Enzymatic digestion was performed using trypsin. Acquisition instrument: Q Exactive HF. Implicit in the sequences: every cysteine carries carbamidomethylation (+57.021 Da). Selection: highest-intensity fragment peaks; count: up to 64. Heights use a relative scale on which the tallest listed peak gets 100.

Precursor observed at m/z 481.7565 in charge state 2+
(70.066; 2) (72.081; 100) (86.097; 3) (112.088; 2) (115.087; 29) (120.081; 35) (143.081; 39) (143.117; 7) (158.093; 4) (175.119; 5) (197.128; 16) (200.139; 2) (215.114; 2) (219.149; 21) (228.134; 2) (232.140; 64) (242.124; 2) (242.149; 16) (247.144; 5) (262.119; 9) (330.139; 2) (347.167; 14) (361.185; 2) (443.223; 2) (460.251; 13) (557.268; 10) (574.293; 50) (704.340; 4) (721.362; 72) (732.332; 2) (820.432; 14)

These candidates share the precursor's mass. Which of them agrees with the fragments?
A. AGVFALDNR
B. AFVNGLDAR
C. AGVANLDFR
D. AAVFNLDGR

Which one? D, AAVFNLDGR.

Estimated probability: 99%
Assignments: 72.08 V immonium, 86.10 L/I immonium, 112.09 R-NH3 immonium, 115.09 a(2), 120.08 F immonium, 143.08 b(2), 158.09 y(1)-NH3, 175.12 y(1), 200.14 int. NL-CO, 215.11 y(2)-NH3, 219.15 int. VF-CO, 228.13 int. NL, 232.14 y(2), 242.15 b(3), 247.14 int. VF, 262.12 int. FN, 330.14 y(3)-NH3, 347.17 y(3), 361.19 y(6)²⁺, 443.22 y(4)-NH3, 460.25 y(4), 557.27 y(5)-NH3, 574.29 y(5), 704.34 y(6)-NH3, 721.36 y(6), 820.43 y(7)